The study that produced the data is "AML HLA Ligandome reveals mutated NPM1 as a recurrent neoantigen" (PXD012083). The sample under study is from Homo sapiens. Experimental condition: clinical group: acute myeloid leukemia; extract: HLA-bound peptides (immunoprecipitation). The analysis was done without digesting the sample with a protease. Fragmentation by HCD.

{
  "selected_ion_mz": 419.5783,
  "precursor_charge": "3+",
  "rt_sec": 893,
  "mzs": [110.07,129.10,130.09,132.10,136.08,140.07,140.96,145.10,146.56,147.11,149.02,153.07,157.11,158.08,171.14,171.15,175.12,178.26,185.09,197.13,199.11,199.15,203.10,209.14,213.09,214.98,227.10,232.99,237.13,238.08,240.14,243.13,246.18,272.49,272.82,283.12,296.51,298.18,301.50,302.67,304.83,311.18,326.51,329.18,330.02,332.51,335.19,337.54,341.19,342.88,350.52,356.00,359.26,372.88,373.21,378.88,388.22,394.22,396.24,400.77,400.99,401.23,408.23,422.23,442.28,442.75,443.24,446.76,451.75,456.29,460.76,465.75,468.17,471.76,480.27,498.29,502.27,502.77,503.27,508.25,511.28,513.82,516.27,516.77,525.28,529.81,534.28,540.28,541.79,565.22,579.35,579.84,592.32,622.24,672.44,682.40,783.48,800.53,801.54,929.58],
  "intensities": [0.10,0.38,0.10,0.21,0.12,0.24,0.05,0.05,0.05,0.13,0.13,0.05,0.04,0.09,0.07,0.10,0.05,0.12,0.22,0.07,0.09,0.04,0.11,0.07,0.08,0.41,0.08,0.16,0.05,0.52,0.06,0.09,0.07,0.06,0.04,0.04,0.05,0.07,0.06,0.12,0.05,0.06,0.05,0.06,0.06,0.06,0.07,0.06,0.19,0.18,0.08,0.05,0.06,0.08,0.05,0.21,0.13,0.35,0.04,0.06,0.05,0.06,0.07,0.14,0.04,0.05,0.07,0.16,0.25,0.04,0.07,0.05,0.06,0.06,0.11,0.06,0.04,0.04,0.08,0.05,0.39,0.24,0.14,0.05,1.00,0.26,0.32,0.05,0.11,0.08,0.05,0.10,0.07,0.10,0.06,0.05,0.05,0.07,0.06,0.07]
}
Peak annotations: y1 at 147.11, y2 at 246.18, y3 at 359.26, y6 at 672.44, y7 at 800.53, y7²⁺ at 400.77, y8 at 929.58, y9²⁺ at 513.82, y9³⁺ at 342.88, y1-H2O at 129.10, y1-NH3 at 130.09, y8-H2O²⁺ at 456.29, b2-H2O at 213.09, a2 at 203.10
Suggested sequence: ETPEKANKIVK
Posterior probability: 0.90
Molecular formula: C55H97N15O18; Monoisotopic mass: 1255.7136 Da; Precursor mass error: -0.4 ppm; Explained intensity: 14%; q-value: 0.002; Organism: Homo sapiens; Precursor neutral mass: 1255.713 Da; Residues whose order the peaks leave open: E1-T2, A6-K8